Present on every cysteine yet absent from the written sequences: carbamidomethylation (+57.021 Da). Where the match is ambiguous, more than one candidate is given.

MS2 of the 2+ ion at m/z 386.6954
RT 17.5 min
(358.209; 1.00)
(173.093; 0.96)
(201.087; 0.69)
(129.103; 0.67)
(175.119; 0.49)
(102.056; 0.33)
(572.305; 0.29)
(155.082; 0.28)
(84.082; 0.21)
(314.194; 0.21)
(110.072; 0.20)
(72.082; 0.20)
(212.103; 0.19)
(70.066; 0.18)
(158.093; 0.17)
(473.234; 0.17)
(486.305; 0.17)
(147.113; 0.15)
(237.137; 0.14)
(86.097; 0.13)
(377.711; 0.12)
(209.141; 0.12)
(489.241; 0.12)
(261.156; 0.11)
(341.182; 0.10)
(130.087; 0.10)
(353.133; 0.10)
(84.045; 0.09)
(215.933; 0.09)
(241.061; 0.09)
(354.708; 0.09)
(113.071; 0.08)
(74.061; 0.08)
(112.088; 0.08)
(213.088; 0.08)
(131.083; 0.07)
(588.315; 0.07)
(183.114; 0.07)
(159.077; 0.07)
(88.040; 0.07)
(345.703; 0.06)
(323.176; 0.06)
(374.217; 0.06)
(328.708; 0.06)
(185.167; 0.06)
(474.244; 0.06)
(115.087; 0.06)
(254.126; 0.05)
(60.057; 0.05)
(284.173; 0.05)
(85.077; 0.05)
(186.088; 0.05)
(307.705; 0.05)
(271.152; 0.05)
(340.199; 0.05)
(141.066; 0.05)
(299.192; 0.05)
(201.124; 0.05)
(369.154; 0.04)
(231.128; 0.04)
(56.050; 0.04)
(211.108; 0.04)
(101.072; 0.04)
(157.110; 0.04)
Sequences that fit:
- AEVDPNK [99%]
Precursor error: -0.0 ppm
Intensity explained: 57%
From protein: 40S ribosomal protein S18 (Esi_0174_0006, D8LGL2)
Residues the ladder does not order: A1-E2
Fragment annotation: 70.07 (imm(P)) | 72.08 (imm(V)) | 84.05 (imm(E-H2O)) | 84.08 (imm(K-NH3)) | 88.04 (imm(D)) | 102.06 (imm(E)) | 129.10 (y1-H2O) | 130.09 (y1-NH3) | 147.11 (y1) | 173.09 (a2) | 201.09 (b2) | 212.10 (int. PN) | 213.09 (int. DP) | 261.16 (y2) | 340.20 (y3-H2O) | 341.18 (y3-NH3) | 358.21 (y3) | 473.23 (y4) | 572.31 (y5)

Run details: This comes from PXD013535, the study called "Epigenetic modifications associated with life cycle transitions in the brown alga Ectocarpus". Origin (species): Ectocarpus siliculosus. Recorded for this sample: strain: Ec32; material: histones from isolated nuclei; extract: acid-extracted histones, SDS-PAGE gel band, protease digest. Proteolytic enzyme: trypsin. MS2 spectra: HCD, acquired on Q Exactive HF-X.